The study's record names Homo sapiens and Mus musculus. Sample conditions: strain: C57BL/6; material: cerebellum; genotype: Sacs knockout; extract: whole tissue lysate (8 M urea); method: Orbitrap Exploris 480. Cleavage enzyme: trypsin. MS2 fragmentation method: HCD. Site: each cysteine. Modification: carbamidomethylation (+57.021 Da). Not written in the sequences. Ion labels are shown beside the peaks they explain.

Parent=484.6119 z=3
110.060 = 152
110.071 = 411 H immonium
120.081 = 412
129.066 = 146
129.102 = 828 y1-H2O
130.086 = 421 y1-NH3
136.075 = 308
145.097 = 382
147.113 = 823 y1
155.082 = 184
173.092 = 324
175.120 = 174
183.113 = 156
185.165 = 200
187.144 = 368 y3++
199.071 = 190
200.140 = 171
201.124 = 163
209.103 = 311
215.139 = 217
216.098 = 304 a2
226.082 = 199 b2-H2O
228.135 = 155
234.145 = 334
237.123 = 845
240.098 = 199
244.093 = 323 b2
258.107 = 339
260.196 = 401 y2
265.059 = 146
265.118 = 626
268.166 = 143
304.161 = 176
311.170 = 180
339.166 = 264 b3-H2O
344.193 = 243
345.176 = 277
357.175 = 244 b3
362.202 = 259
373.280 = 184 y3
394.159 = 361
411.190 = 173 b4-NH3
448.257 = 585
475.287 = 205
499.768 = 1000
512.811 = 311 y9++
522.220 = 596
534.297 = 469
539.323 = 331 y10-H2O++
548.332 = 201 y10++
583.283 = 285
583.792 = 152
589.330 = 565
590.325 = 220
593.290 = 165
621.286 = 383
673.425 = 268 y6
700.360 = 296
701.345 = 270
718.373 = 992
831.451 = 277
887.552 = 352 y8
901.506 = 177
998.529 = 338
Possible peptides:
  NELAHTLSNVILK 0.99
Elemental formula: C64H110N18O20
Intensity explained: 30%
Backbone bonds with an ion: 8 of 12
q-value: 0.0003
Source protein: A-kinase anchor protein SPHKAP (Sphkap, Q6NSW3)
Location: 665-677
Species: Mus musculus
Stretches of unproven order: N1-E2, T6-L7, S8-V10